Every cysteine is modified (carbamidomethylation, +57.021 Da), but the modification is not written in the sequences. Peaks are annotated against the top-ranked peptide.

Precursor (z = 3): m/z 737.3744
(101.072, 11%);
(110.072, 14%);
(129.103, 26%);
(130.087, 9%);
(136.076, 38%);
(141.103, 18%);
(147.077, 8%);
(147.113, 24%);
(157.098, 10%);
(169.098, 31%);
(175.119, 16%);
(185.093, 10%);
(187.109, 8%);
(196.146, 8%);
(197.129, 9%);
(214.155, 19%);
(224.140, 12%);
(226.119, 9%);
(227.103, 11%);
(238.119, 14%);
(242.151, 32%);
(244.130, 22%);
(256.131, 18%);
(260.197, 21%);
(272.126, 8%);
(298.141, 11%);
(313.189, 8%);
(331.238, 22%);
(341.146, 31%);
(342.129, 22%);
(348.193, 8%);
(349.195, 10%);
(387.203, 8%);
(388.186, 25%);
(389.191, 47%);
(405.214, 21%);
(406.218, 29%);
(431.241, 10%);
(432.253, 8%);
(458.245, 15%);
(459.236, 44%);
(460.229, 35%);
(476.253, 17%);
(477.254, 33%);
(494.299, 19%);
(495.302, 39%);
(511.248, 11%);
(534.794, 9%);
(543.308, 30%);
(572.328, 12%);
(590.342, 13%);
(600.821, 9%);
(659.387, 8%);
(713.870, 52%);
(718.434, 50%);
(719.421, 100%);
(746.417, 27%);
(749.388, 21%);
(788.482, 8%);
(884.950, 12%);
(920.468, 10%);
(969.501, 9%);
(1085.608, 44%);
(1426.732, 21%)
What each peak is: 169.098 is b(2)-H2O, 175.119 is y(1), 187.109 is b(2), 226.119 is PAG internal, 256.131 is b(3)-H2O, 272.126 is SSP internal, 298.141 is APE internal, 341.146 is PAGD internal, 342.129 is PED internal, 432.253 is y(4), 534.794 is y(10)-NH3++, 543.308 is y(10)++, 600.821 is y(11)++, 659.387 is y(6), 713.870 is y(13)++, 746.417 is y(7), 749.388 is y(14)++, 884.950 is y(17)++, 920.468 is y(18)++, 1085.608 is y(10), 1426.732 is y(13)
Peptide: VSSPAGDVAPEDPNKSNITGVR - 99%
PTMs: none; Chemical formula: C92H152N28O35; Precursor mass error: +1.8 ppm; Intensity explained: 31%; Cleavages seen: 11 of 21; Source protein: Respiratory supercomplex factor 1, mitochondrial (rcf1, Q7S455); Species: Neurospora crassa

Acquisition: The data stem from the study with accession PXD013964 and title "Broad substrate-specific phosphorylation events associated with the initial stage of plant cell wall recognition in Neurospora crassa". The material is from Neurospora crassa. Protease used: trypsin. The mass spectrometer used for acquisition was Q Exactive.